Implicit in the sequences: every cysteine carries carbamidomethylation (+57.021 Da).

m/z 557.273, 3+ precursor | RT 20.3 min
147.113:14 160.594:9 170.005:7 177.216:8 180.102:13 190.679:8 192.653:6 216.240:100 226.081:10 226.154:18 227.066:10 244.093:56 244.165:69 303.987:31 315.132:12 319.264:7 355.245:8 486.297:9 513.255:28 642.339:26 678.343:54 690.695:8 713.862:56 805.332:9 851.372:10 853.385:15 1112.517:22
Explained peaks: y1+ +K 147.11; y2+ +P 244.17; y4+ +LE 486.30; y11++ 678.34; y12++ +A 713.86; b2+ +DQ 244.09; b3+ +A 315.13; y2-H2O+ 226.15; b2-H2O+ 226.08; b2-NH3+ 227.07
Possible identities:
1. DQAPERKDEDLEPK (prob. 90%)
Molecular formula: C69H112N20O28
Calculated mass: 1668.7955 Da
Share of listed intensity explained: 49%
Bond coverage: 5 of 13
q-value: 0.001
From protein: Microtubule associated protein 1A (MAP1A, A0A3Q1M9Z4)
Residues: 1660-1673
Taxon: Bos taurus

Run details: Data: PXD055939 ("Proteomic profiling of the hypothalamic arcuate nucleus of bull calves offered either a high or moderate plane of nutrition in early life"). Source organism: Bos taurus. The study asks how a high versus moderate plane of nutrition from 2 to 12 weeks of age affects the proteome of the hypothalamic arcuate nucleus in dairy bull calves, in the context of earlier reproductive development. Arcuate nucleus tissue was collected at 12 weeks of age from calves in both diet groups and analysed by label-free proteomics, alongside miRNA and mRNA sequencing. Sample details: material: hypothalamic arcuate nucleus. The proteins were cleaved with trypsin. Acquisition details: instrument Q Exactive HF, fragmentation HCD.